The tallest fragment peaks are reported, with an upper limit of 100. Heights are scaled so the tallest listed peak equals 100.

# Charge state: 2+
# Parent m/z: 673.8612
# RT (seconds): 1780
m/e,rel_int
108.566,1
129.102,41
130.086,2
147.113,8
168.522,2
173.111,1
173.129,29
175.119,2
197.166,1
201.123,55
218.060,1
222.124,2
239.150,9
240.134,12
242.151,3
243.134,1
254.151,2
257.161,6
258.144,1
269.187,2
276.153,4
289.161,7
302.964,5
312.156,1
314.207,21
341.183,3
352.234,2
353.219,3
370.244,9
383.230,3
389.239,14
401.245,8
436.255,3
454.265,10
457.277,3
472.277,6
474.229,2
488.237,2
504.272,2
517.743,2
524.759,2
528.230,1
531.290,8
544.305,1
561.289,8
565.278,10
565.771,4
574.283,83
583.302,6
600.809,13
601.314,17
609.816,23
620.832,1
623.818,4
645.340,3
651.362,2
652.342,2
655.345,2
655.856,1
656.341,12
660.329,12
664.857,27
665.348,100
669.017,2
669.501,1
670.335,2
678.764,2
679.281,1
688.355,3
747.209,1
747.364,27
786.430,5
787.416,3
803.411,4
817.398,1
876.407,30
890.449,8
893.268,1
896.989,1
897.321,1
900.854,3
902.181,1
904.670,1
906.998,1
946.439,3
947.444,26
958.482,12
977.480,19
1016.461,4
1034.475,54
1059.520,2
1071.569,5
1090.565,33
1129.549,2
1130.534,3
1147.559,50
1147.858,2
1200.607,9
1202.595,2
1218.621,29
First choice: KQLSSELGDLEK
P(correct): 99%
Calculated monoisotopic mass: 1345.7089 Da
Precursor mass error: -0.8 ppm
Bonds covered: 10 of 11
Neutral mass: 1345.708 Da
Ions assigned:
mz,ion
147.113,y1
276.153,y2
389.239,y3
504.272,y4
561.289,y5
803.411,y7
890.449,y8
977.480,y9
1090.565,y10
1218.621,y11
609.816,y11++
257.161,b2
370.244,b3
457.277,b4
544.305,b5
786.430,b7
958.482,b9
1071.569,b10
1200.607,b11
600.809,b11++
129.102,y1-H2O
130.086,y1-NH3
258.144,y2-H2O
239.150,b2-H2O
240.134,b2-NH3
352.234,b3-H2O
353.219,b3-NH3
655.345,b6-H2O
664.857,parent-H2O++
665.348,parent-NH3++
601.314,b11++ 13C

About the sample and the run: The sample: run type: standard. The experiment used HCD for fragmentation. Source: synthetic peptides.